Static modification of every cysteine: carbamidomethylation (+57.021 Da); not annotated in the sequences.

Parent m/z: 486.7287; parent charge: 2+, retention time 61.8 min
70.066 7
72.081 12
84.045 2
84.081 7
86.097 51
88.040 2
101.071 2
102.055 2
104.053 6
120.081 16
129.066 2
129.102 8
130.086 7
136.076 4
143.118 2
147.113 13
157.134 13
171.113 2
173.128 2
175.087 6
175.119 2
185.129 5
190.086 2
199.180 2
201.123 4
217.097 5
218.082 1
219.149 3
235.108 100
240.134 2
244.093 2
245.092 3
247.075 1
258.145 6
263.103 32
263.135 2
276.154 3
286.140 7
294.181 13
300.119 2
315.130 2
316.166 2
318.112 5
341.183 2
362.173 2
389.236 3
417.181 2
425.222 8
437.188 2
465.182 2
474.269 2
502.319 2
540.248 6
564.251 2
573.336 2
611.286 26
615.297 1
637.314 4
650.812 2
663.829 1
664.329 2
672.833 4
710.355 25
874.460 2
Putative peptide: DFVADMFK (prob. 99%)
Formula: C45H65N9O13S | Calculated mass: 971.4423 Da | Mass error: +0.6 ppm | Matched intensity: 65% | Bond coverage: 6 of 7 | Protein match: NSFL1 cofactor p47 (PSYICH_LOCUS3649, A0A9P0CI14) | Protein's organism: Psylliodes chrysocephalus | Observed mass: 971.443 Da | Order not fixed by the main ion series: D1-F2
What each peak is: [(72.081, "immonium V"), (84.081, "immonium K-NH3"), (88.040, "a1"), (104.053, "immonium M"), (120.081, "immonium F"), (129.102, "y1-H2O"), (130.086, "y1-NH3"), (143.118, "internal VA-CO"), (147.113, "y1"), (171.113, "internal VA"), (235.108, "a2"), (245.092, "b2-H2O"), (247.075, "internal DM"), (263.103, "b2"), (286.140, "internal VAD"), (294.181, "y2"), (318.112, "internal ADM"), (362.173, "b3"), (417.181, "internal VADM"), (425.222, "y3"), (465.182, "internal ADMF"), (540.248, "y4"), (611.286, "y5"), (710.355, "y6")]

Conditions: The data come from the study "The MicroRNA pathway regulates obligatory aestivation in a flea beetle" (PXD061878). Material from Psylliodes chrysocephalus was analysed. Conditions of this sample: material: whole body, adult females (pool of 4). Peptides were generated by digestion with trypsin. Fragmentation was carried out by HCD, with Q Exactive as the instrument.